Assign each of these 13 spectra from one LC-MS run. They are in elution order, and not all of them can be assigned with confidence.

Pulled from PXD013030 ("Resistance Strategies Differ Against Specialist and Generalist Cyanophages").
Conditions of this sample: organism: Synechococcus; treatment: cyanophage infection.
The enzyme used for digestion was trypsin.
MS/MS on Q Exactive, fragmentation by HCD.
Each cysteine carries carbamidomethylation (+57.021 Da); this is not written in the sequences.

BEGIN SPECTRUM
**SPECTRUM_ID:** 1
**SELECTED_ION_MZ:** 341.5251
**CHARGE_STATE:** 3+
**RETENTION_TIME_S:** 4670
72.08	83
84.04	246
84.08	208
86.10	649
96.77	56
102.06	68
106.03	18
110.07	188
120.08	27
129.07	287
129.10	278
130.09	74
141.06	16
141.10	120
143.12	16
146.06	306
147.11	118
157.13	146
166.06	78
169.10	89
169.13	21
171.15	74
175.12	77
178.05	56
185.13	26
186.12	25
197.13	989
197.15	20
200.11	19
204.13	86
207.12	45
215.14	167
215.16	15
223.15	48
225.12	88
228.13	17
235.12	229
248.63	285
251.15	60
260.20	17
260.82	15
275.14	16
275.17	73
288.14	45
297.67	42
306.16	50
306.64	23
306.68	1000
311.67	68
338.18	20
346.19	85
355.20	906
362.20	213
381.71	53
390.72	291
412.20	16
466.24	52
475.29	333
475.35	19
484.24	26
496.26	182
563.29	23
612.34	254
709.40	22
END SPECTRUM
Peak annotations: y1 +K at 147.11; y2 +G at 204.13; y3 +A at 275.17; y4 +S at 362.20; y5 +L at 475.29; y6 +H at 612.34; y6^2 at 306.68; y7 +P at 709.40; y7^2 at 355.20; y8^2 +A at 390.72; y8^3 at 260.82; y1-18 at 129.10; y1-17 at 130.09; y2-18 at 186.12; y6-18^2 at 297.67; y7-18^2 at 346.19; y8-18^2 at 381.71; b2-18 at 225.12; a1 at 102.06; a2 at 215.14; internal AG at 129.07; internal AP-28 at 141.10; internal IA-28 at 157.13; internal AP at 169.10; internal IA at 185.13; internal PH-28 at 207.12; internal HL-28 at 223.15; internal PH at 235.12; internal HL at 251.15; internal APH at 306.16; internal HLS at 338.18; internal PHLSAG at 563.29; E-18 immonium at 84.04; K-17 immonium at 84.08; L/I immonium at 86.10; H immonium at 110.07
Likeliest peptide: EIAPHLSAGK
Conf.: almost certain, 99%
Could also be: none
Modified residues: none
Formula: C45H75N13O14
Mass error: -2.1 ppm
Intensity explained: 72%
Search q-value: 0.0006

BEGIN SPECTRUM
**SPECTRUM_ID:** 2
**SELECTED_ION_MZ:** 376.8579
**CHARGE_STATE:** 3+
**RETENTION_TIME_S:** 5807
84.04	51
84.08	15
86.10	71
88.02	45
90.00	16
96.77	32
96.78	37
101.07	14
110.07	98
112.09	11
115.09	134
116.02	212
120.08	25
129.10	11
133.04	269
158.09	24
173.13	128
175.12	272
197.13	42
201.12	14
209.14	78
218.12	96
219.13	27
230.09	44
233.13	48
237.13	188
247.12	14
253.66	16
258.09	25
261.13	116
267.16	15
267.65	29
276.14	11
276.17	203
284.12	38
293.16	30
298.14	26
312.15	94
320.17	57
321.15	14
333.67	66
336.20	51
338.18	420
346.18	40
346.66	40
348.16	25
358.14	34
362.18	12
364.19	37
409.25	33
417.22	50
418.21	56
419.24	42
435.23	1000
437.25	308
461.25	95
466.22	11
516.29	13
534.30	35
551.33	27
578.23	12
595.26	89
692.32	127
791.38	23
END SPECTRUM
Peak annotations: y5 at 595.26; y5^2 at 298.14; y6 +P at 692.32; y6^2 at 346.66; b5 at 534.30; y1-18 at 129.10; y5-17 at 578.23; b5-18 at 516.29; E-18 immonium at 84.04; K-17 immonium at 84.08; L/I immonium at 86.10; F immonium at 120.08
Likeliest peptide: LEPPPFDADK
Conf.: less likely, 30%
Could also be: something else, more likely than not, 70%

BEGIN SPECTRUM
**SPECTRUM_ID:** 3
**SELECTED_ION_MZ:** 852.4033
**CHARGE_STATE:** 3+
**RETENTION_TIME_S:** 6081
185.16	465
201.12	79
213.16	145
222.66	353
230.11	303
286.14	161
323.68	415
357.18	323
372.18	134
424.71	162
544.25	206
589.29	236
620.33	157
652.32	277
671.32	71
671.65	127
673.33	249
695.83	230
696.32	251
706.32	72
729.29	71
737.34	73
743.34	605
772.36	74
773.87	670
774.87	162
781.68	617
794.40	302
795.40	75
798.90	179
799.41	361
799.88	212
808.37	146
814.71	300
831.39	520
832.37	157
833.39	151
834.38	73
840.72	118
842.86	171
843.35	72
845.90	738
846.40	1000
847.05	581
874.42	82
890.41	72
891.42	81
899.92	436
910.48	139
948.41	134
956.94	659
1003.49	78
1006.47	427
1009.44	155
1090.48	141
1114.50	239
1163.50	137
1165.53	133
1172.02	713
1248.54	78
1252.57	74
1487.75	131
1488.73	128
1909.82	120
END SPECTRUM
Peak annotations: y3^2 +IRR at 222.66; y5^2 +SD at 323.68; y7^2 +SD at 424.71; y12^2 at 652.32; y13^2 +S at 695.83; y15^2 +GV at 773.87; y16^2 +D at 831.39; y17^2 +H at 899.92; y18^2 +N at 956.94; y19^2 +V at 1006.47; y21^2 +SE at 1114.50; y21^3 at 743.34; y22^2 +D at 1172.02; y22^3 at 781.68; y23^3 +V at 814.71; b2 +LV at 213.16; b5 +DSE at 544.25; b9 at 1009.44; b11 +GV at 1165.53; b12 +S at 1252.57; b19 at 1909.82; y6-18^2 at 372.18; y17-17^2 at 891.42; y18-17^2 at 948.41; y22-17^2 at 1163.50; a2 at 185.16; p-18^3 at 846.40; internal ATG at 230.11; internal SPAT at 357.18
Likeliest peptide: LVDSEVNHDGVSPATGESDSDIRR
Conf.: almost certain, 99%
Could also be: none
Modified residues: none
Formula: C103H167N33O43
Mass error: -0.6 ppm
Intensity explained: 63%
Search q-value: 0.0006

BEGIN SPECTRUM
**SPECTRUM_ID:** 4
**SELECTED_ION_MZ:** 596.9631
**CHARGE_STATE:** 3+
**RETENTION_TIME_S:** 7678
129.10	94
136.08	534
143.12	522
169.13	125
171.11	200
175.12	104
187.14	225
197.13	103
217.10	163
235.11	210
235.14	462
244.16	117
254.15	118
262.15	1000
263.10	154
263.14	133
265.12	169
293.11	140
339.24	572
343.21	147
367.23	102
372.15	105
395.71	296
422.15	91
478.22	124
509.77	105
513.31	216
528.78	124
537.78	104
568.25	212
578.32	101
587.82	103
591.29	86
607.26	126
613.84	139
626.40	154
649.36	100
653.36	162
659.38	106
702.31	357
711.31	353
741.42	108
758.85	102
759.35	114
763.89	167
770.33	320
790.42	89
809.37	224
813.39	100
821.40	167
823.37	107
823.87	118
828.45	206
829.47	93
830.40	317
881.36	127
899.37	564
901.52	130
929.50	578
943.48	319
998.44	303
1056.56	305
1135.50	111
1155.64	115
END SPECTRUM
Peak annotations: y2 +PK at 244.16; y7 at 830.40; y8 +I at 943.48; y9 +I at 1056.56; y9^2 at 528.78; y10 +V at 1155.64; y10^2 at 578.32; y11^2 +A at 613.84; y12^2 +A at 649.36; y14^2 +DN at 763.89; y15^2 +D at 821.40; b2 +FD at 263.10; y1-18 at 129.10; y4-17^2 at 235.14; a2 at 235.11; internal DNAA at 372.15
Likeliest peptide: FDDNAAVIINDDKNPK
Conf.: almost certain, 99%
Could also be: none
Modified residues: none
Formula: C77H121N21O28
Mass error: -0.8 ppm
Intensity explained: 22%
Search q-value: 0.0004

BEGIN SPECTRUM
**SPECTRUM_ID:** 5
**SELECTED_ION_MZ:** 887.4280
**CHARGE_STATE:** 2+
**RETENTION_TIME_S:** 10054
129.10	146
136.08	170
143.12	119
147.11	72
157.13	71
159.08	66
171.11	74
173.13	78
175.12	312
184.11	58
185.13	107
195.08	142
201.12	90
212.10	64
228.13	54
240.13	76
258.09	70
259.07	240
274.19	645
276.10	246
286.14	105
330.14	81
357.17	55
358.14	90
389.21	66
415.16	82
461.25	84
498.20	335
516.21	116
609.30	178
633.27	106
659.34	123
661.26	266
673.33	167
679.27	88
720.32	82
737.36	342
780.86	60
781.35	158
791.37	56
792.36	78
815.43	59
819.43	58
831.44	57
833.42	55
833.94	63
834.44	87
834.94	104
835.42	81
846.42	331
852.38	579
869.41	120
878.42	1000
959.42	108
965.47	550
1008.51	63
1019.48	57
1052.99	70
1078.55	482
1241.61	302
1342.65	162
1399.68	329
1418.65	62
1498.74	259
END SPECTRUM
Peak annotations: y1 +R at 175.12; y2 +V at 274.19; y3 +D at 389.21; y5 +GY at 609.30; y6 +Q at 737.36; y7 +D at 852.38; y8 +I at 965.47; y9 +L at 1078.55; y10 +Y at 1241.61; y11 +T at 1342.65; y12 +G at 1399.68; y13 +V at 1498.74; b2 +QM[Oxidation] at 276.10; y6-17 at 720.32; b2-64 at 212.10; b2-17 at 259.07; b3-17 at 358.14; b4-17 at 415.16; b5-17 at 516.21; b6-17 at 679.27; b7-18 at 791.37; b7-17 at 792.36; b9-18 at 1019.48; p-18^2 at 878.42; internal GT at 159.08; Y immonium at 136.08
Likeliest peptide: QM[Oxidation]VGTYLIDQGYDVR
Conf.: almost certain, 99%
Could also be: none
Modified residues: oxidation on M2
Formula: C77H120N20O26S
Mass error: +0.6 ppm
Intensity explained: 62%
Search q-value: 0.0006

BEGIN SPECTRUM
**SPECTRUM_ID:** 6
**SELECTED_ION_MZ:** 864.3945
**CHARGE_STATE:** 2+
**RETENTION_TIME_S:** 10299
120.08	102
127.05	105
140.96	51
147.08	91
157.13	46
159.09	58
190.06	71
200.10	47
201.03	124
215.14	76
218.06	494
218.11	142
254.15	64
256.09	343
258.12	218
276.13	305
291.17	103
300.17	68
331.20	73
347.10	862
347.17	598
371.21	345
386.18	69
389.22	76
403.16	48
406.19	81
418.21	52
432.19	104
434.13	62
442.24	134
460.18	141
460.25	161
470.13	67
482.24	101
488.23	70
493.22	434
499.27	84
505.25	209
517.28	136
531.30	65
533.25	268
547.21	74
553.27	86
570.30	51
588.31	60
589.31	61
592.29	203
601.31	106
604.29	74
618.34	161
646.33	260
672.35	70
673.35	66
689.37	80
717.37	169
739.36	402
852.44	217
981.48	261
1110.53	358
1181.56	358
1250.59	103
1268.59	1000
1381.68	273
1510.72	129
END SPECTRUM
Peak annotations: y3 +GSK at 291.17; y4 +D at 406.19; y5 +S at 493.22; y6 +V at 592.29; y7 +F at 739.36; y8 +I at 852.44; y9 +E at 981.48; y10 +E at 1110.53; y11 +A at 1181.56; y12 +S at 1268.59; y13 +I at 1381.68; y14 +E at 1510.72; b2 +GC at 218.06; b3 +E at 347.10; b4 +I at 460.18; b5 +S at 547.21; y8-17^2 at 418.21; y9-18^2 at 482.24; y12-18 at 1250.59; a2 at 190.06; a4 at 432.19; internal CEI at 403.16; F immonium at 120.08
Likeliest peptide: GCEISAEEIFVSDGSK
Conf.: almost certain, 99%
Could also be: none
Modified residues: only the fixed ones
Formula: C72H114N18O29S
Mass error: +1.4 ppm
Intensity explained: 53%
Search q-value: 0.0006

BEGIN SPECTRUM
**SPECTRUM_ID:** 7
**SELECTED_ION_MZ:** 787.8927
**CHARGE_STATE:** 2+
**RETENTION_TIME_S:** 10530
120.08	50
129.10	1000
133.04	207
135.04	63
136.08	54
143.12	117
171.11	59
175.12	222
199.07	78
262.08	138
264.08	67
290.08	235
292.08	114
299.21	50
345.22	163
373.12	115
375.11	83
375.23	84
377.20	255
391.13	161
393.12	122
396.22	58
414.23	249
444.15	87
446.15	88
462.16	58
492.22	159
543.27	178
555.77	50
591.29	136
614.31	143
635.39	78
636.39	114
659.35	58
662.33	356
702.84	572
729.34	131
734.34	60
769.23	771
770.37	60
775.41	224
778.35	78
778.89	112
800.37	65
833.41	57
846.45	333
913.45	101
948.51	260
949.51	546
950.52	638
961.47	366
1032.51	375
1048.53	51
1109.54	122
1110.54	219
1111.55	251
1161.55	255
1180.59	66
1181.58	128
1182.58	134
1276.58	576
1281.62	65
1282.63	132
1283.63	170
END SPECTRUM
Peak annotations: y1 +R at 175.12; y3 +AM at 377.20; y4 +D at 492.22; y5 +V at 591.29; y6 +A at 662.33; y7 +L at 775.41; y8 +A at 846.45; y9 +D at 961.47; y10 +A at 1032.51; y11 +E at 1161.55; y12 +D at 1276.58; y13^2 +K at 702.84; b2 +GL at 171.11; b3 +K at 299.21; b4 +D at 414.23; b5 +E at 543.27; b6 +A at 614.31; b7 +D at 729.34; b8 +A at 800.37; b9 +L at 913.45; b4-18 at 396.22; b12-18 at 1180.59; a2 at 143.12; p-18^2 at 778.89
Likeliest peptide: GLKDEADALAVDAMR
Conf.: almost certain, 99%
Could also be: none
Modified residues: none
Formula: C65H111N19O24S
Mass error: -3.9 ppm
Intensity explained: 42%
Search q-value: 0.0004

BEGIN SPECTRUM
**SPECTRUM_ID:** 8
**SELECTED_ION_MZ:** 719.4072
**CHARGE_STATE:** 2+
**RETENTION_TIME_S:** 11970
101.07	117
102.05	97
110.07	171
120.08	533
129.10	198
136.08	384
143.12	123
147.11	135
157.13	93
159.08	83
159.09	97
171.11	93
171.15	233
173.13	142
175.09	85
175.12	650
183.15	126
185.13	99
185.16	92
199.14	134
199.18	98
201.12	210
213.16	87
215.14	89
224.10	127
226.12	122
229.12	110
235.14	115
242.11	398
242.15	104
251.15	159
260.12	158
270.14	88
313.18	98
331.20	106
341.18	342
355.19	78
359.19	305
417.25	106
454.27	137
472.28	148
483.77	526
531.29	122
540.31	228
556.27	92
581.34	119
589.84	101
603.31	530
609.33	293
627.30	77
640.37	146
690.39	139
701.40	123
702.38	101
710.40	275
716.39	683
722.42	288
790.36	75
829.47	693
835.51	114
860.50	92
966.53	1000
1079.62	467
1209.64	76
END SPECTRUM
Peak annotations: y1 +R at 175.12; y3 +LE at 417.25; y5 +GE at 603.31; y6 +L at 716.39; y7 +L at 829.47; y8 +H at 966.53; y8^2 at 483.77; y9 +L at 1079.62; y9^2 at 540.31; y10^2 +V at 589.84; y11^2 +T at 640.37; b2 +GT at 159.08; b3 +T at 260.12; b4 +V at 359.19; b6 +LH at 609.33; b7 +L at 722.42; b8 +L at 835.51; b3-18 at 242.11; b4-18 at 341.18; b5-18 at 454.27; a4 at 331.20; a6 at 581.34; p-18^2 at 710.40; internal LG-28 at 143.12; internal LG at 171.11; internal TV-28 at 173.13; internal VL-28 at 185.16; internal TV at 201.12; internal VL at 213.16; internal LH at 251.15; E immonium at 102.05; H immonium at 110.07
Likeliest peptide: GTTVLHLLGELER
Conf.: almost certain, 99%
Could also be: none
Modified residues: none
Formula: C63H108N18O20
Mass error: +0.8 ppm
Intensity explained: 67%
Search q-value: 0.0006

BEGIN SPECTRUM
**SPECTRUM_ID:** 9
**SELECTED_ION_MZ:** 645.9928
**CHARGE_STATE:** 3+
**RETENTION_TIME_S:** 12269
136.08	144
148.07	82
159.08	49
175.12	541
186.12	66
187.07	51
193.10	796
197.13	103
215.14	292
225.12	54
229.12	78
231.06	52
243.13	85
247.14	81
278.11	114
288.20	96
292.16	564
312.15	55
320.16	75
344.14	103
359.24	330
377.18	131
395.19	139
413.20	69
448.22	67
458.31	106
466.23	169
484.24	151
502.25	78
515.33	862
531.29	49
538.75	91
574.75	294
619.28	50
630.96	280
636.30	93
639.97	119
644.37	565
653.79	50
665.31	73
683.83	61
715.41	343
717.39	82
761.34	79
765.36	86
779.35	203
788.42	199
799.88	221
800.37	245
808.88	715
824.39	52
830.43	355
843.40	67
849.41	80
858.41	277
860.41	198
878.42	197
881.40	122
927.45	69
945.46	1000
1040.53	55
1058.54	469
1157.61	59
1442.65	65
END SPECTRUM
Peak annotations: y1 +R at 175.12; y2 +L at 288.20; y3 +A at 359.24; y4 +V at 458.31; y5 +G at 515.33; y7 +EA at 715.41; y8 +D at 830.43; y9 +D at 945.46; y10 +L at 1058.54; y11 +V at 1157.61; b2 +EI at 243.13; b5 +STA at 502.25; b6 +Y at 665.31; b7 +N at 779.35; b8 +V at 878.42; y9-18 at 927.45; y10-18 at 1040.53; b2-18 at 225.12; b3-18 at 312.15; b4-18 at 413.20; b5-18 at 484.24; b7-18 at 761.34; b8-18 at 860.41; a2 at 215.14; internal LD at 229.12; internal DD at 231.06; internal YN at 278.11; internal LDD at 344.14; internal YNV at 377.18; internal AYNV at 448.22; Y immonium at 136.08
Likeliest peptide: EISTAYNVLDDEAGVALR
Conf.: highly likely, 95%
Could also be: none
Modified residues: none
Formula: C83H134N22O31
Mass error: -1.0 ppm
Intensity explained: 52%
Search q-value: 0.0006

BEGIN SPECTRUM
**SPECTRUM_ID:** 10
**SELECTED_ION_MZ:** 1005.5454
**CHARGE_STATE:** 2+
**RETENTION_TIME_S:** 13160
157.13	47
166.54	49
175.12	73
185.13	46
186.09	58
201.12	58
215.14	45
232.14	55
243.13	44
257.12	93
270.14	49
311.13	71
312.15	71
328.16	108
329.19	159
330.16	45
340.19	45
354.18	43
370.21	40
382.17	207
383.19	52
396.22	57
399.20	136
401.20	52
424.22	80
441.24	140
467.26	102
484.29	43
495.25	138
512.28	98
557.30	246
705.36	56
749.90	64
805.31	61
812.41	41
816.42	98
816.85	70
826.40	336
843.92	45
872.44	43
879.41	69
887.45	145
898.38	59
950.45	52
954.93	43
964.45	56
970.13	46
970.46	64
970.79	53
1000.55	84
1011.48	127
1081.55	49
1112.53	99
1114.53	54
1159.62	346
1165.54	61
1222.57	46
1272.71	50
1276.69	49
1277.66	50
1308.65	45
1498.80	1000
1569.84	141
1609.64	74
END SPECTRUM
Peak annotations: y1 +R at 175.12; y2 +G at 232.14; y3 +P at 329.19; y6 +YNV at 705.36; y10 at 1159.62; y11 +L at 1272.71; y13 +PE at 1498.80; y13^2 at 749.90; y14 +A at 1569.84; b2 +AI at 185.13; b4 +AN at 370.21; b5 +A at 441.24; b6 +A at 512.28; b5-17 at 424.22; b6-17 at 495.25; a2 at 157.13; internal AN at 186.09; internal EL-28 at 215.14; internal EL at 243.13; internal ANA at 257.12; internal ANAA at 328.16; internal PEL at 340.19; internal NAAP at 354.18
Likeliest peptide: AIANAAPELPLMLYNVPGR
Conf.: almost certain, 99%
Could also be: none
Modified residues: none
Formula: C91H148N24O25S
Mass error: -0.3 ppm
Intensity explained: 48%
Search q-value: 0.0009

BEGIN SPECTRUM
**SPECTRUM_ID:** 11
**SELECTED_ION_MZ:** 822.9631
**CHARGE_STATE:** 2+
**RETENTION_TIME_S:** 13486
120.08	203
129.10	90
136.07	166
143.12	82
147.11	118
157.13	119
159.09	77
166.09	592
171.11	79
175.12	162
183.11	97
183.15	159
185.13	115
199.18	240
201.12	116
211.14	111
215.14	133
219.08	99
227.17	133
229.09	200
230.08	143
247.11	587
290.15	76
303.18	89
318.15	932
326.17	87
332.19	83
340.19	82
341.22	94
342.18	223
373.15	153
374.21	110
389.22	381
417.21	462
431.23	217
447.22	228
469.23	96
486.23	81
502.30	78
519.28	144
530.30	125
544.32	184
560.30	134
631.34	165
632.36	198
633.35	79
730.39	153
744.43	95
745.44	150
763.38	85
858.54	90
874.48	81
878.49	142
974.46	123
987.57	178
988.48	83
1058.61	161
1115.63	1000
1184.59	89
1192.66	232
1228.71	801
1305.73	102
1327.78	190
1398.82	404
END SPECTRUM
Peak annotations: y1 +K at 147.11; y5 at 519.28; y6 +L at 632.36; y7 +I at 745.44; y9 +EL at 987.57; y10 +A at 1058.61; y11 +G at 1115.63; y12 +L at 1228.71; y13 +V at 1327.78; y14 +A at 1398.82; b2 +VM[Oxidation] at 247.11; b3 +A at 318.15; b4 +V at 417.21; b5 +L at 530.30; y1-18 at 129.10; y2-17 at 201.12; b2-64 at 183.11; a3 at 290.15; a4 at 389.22; a5 at 502.30; internal AV-28 at 143.12; internal AV at 171.11; internal LI-28 at 199.18; internal LT at 215.14; internal M[Oxidation]A at 219.08; internal LI at 227.17; internal AVLG at 341.22; internal M[Oxidation]AVL at 431.23
Likeliest peptide: VM[Oxidation]AVLGAELILTEAAK
Conf.: almost certain, 99%
Could also be: none
Modified residues: oxidation on M2
Formula: C73H129N17O23S
Mass error: -3.1 ppm
Intensity explained: 59%
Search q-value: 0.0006

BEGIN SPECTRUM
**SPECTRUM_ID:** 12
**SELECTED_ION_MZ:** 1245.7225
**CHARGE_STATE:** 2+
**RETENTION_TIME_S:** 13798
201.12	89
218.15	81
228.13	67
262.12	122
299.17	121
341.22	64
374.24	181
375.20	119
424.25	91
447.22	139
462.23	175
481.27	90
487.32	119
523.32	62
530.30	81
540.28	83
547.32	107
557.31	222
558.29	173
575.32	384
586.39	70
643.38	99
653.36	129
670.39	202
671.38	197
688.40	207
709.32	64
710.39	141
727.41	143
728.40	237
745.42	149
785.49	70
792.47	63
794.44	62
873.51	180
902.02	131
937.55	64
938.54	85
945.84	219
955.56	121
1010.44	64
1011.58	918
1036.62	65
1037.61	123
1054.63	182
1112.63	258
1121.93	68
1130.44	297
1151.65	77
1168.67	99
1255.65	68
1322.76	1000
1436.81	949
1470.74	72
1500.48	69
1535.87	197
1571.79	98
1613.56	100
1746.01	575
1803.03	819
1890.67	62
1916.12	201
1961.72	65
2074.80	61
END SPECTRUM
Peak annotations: y2 +AK at 218.15; y4 +GV at 374.24; y5 +L at 487.32; y6 +V at 586.39; y8 +AQ at 785.49; y10 +PE at 1011.58; y11 +T at 1112.63; y13 +PL at 1322.76; y14 +N at 1436.81; y15 +V at 1535.87; y17 +PL at 1746.01; y17^2 at 873.51; y18 +G at 1803.03; y18^2 at 902.02; y19 +L at 1916.12; b2 +TV at 201.12; b4 +FN at 462.23; b5 +L at 575.32; b6 +L at 688.40; b7 +G at 745.42; b9 +PL at 955.56; b10 +V at 1054.63; b11 +N at 1168.67; y14-17^2 at 710.39; b5-18 at 557.31; b5-17 at 558.29; b6-18 at 670.39; b6-17 at 671.38; b7-18 at 727.41; b7-17 at 728.40; b9-18 at 937.55; b9-17 at 938.54; b10-18 at 1036.62; b10-17 at 1037.61; b11-17 at 1151.65; a5 at 547.32; internal NL at 228.13; internal FN at 262.12; internal AQV at 299.17; internal NLL at 341.22; internal FNL at 375.20; internal PLVN at 424.25
Likeliest peptide: TVFNLLGPLVNPLTPEAQVLGVAK
Conf.: almost certain, 99%
Could also be: none
Modified residues: none
Formula: C116H192N28O32
Mass error: +1.9 ppm
Intensity explained: 82%
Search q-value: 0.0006

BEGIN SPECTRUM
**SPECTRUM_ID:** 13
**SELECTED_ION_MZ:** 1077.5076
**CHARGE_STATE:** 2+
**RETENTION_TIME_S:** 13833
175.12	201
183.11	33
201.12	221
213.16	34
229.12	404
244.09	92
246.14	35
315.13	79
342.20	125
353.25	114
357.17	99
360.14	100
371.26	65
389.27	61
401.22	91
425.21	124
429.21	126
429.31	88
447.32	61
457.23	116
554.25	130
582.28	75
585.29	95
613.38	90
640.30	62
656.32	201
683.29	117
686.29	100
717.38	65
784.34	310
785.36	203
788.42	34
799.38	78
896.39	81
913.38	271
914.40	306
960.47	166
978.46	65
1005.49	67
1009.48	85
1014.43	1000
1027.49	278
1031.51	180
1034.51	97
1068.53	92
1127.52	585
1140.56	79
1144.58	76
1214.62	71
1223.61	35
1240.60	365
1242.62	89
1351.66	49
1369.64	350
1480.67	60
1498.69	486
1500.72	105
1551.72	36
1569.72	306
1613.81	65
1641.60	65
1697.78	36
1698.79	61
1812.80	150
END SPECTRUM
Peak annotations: y1 +R at 175.12; y3 +SY at 425.21; y4 +E at 554.25; y5 +E at 683.29; y6 +T at 784.34; y7 +E at 913.38; y8 +T at 1014.43; y9 +I at 1127.52; y10 +L at 1240.60; y11 +E at 1369.64; y12 +E at 1498.69; y13 +A at 1569.72; y14 +Q at 1697.78; y15 +D at 1812.80; b2 +DL at 229.12; b3 +L at 342.20; b4 +D at 457.23; b5 +Q at 585.29; b6 +A at 656.32; b7 +E at 785.36; b8 +E at 914.40; b9 +L at 1027.49; b10 +I at 1140.56; y12-18 at 1480.67; y13-18 at 1551.72; b8-18 at 896.39; b9-18 at 1009.48; b11-18 at 1223.61; a2 at 201.12; internal DQ at 244.09; internal DQA at 315.13; internal LDQ at 357.17; internal ETE at 360.14; y14 13C at 1698.79
Likeliest peptide: DLLDQAEELITETEESYR
Conf.: almost certain, 99%
Could also be: none
Modified residues: none
Formula: C91H144N22O38
Mass error: -0.3 ppm
Intensity explained: 75%
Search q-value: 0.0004